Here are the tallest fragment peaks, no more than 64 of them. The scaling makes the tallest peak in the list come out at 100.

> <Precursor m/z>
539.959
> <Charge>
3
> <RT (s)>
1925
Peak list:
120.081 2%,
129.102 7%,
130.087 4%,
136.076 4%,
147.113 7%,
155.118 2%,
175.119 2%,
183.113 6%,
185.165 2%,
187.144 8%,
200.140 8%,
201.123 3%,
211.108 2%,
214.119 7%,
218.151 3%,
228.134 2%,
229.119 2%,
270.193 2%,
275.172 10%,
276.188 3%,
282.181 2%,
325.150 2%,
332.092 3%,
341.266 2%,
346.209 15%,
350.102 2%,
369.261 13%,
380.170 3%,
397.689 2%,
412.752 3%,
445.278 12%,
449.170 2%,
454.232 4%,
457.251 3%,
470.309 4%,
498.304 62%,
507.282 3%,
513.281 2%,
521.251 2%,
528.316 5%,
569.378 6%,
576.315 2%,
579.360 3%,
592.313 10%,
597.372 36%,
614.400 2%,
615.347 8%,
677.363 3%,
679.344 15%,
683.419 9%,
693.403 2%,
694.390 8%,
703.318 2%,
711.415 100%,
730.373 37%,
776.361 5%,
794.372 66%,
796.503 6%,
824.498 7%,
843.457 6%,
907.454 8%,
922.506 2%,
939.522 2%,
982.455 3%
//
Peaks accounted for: 147.113 y1 +K, 218.151 y2 +A, 275.172 y3 +G, 346.209 y4 +A, 445.278 y5 +V, 592.313 y6 +M(ox), 679.344 y7 +S, 794.372 y8 +N(deam), 397.689 y8++, 907.454 y9 +I, 454.232 y9++, 270.193 b2 +RL, 369.261 b3 +V, 498.304 b4 +E, 597.372 b5 +V, 711.415 b6 +N, 824.498 b7 +I, 412.752 b7++, 939.522 b8 +N(deam), 129.102 y1-H2O, 130.087 y1-NH3, 200.140 y2-H2O, 201.123 y2-NH3, 528.316 y6-CH4SO, 615.347 y7-CH4SO, 730.373 y8-CH4SO, 776.361 y8-H2O, 843.457 y9-CH4SO, 579.360 b5-H2O, 693.403 b6-H2O, 694.390 b6-NH3, 922.506 b8-NH3, 341.266 a3, 470.309 a4, 569.378 a5, 683.419 a6, 796.503 a7, 211.108 internal VE-H2O, 214.119 internal VN, 228.134 internal NI, 229.119 internal VE, 332.092 internal N(deam)SM(ox)-H2O, 350.102 internal N(deam)SM(ox), 449.170 internal N(deam)SM(ox)V
Potential peptides:
* RLVEVNIN(deam)SM(ox)VAGAK (99%)
PTMs: deamidation on N8 and oxidation on M10
Elemental formula: C68H120N20O23S
Monoisotopic mass: 1616.8556 Da
Share of listed intensity explained: 90%
Bonds covered: 13 of 14
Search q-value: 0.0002
Neutral mass: 1616.855 Da

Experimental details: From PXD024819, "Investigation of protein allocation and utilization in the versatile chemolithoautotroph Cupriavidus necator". Sample: Cupriavidus necator H16. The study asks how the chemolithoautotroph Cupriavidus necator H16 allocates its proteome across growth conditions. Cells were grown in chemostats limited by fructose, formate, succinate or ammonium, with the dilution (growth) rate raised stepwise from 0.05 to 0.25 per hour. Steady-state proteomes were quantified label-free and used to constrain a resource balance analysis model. Recorded for this sample: strain: H16 (DSM 428); genome: GCA_000009285.2; material: whole cells; setting: chemostat steady state; medium: minimal medium, ammonium limitation (fructose carbon source); dilution rate: 0.25 per hour. Digestion protease: trypsin. Run on Q Exactive HF, fragmented with HCD.